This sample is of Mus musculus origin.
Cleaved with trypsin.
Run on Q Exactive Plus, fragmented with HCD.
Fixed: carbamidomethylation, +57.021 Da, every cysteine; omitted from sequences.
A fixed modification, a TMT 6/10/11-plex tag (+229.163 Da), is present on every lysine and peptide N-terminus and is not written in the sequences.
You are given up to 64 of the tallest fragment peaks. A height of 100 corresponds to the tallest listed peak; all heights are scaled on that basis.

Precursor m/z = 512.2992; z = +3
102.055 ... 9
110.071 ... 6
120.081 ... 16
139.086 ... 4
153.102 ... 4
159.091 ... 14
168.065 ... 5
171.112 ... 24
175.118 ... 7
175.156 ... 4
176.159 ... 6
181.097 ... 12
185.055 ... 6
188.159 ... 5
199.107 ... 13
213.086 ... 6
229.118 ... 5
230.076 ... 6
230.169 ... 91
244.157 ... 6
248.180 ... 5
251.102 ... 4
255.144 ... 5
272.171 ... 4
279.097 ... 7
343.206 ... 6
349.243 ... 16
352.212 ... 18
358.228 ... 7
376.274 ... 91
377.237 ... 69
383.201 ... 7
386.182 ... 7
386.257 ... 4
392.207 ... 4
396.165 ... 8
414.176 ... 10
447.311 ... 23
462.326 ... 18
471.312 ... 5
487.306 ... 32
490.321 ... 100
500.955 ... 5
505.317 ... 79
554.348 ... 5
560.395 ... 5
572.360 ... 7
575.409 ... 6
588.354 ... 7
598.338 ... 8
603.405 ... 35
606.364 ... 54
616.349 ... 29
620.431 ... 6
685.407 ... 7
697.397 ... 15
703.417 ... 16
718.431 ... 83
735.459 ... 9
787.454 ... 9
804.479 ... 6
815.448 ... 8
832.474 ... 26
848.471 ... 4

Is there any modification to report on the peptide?
No.

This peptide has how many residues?
9 residues.

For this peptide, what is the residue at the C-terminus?
Lysine [K].

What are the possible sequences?
FLIDNPTEK
Confidence: 99%

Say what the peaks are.
b2	490.321
y1	376.274
whole tag	230.169
b4	718.431
y2	505.317
b1	377.237
y3	606.364
b3	603.405
y2-H2O	487.306
b5	832.474
int PT-CO	171.112
a2	462.326
y4++	352.212
a1	349.243
imm(F)	120.081
y4	703.417
int PT	199.107
int PT-H2O	181.097
imm(E)	102.055
b5-NH3	815.448
y3-H2O	588.354
y4-H2O	685.407
y2-H2O++	244.157
a3	575.409
a5	804.479
int DN	230.076
y4-H2O++	343.206
int ID	229.118

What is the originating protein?
Cleavage and polyadenylation specificity factor subunit 2 (Cpsf2, O35218), residues 367 to 375.

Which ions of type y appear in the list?
y1, y2, y3 and y4.